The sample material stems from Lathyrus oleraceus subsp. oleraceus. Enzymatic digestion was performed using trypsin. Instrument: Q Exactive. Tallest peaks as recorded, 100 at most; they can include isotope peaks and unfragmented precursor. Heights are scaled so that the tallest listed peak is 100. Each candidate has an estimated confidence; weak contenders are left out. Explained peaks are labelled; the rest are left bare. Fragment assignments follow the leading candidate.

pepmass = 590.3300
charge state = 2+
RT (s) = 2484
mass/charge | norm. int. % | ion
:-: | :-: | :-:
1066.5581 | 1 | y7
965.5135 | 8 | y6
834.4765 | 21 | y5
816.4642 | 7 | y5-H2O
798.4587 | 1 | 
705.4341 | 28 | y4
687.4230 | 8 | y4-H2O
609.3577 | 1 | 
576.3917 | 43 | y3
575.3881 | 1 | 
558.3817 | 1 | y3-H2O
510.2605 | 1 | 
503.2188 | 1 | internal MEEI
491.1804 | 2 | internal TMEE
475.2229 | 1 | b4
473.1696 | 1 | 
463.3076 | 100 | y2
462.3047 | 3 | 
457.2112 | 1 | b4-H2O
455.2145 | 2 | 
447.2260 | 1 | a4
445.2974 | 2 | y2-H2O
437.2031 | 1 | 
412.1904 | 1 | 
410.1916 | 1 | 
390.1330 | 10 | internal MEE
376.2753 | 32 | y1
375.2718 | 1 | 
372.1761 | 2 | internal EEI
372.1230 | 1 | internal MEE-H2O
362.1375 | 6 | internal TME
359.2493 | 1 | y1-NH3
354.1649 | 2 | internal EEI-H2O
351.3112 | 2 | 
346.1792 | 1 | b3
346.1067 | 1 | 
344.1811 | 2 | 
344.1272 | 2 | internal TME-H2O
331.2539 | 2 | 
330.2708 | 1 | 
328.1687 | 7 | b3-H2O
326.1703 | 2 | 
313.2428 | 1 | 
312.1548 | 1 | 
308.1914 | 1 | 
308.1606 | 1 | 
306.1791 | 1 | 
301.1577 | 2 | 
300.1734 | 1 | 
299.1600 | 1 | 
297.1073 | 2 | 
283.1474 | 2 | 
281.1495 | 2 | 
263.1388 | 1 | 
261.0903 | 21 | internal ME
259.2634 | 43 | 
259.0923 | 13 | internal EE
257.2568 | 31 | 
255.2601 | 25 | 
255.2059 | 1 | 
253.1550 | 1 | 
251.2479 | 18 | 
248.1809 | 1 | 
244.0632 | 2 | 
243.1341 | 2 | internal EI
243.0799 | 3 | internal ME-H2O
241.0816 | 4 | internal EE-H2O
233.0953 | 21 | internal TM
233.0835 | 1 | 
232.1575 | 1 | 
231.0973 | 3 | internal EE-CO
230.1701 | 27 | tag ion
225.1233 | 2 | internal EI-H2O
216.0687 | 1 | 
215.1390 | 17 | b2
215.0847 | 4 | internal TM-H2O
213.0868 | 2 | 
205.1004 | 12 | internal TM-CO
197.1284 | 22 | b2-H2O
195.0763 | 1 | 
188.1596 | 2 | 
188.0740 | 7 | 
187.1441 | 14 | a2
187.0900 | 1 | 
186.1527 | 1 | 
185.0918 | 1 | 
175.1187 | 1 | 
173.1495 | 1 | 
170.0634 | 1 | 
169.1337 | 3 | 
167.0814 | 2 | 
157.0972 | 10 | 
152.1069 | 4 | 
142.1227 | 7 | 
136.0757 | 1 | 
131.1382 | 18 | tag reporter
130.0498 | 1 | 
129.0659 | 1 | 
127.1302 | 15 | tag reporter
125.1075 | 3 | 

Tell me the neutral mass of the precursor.
The value is 1178.645 Da, the product of (m/z − 1.00728) and 2.

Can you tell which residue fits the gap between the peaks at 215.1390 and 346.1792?
Gap of 131.0402 observed, consistent with residue mass 131.0405 for methionine (M).

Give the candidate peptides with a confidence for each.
{"LTMEEISK(+229.16)": "99%"}

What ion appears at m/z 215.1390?
m/z: 215.1390 | Ion: b2 | Description: the first 2 residues (LT), charge 1+

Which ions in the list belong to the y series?
y1, y2, y3, y4, y5, y6 and y7.

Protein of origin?
Seed biotin-containing protein SBP65 (SBP65, Q41060, Pisum sativum), residues 163 to 170 (shared; other genes: 1).

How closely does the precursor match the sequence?
The error is +2.9 ppm relative to the theoretical m/z of 590.3283.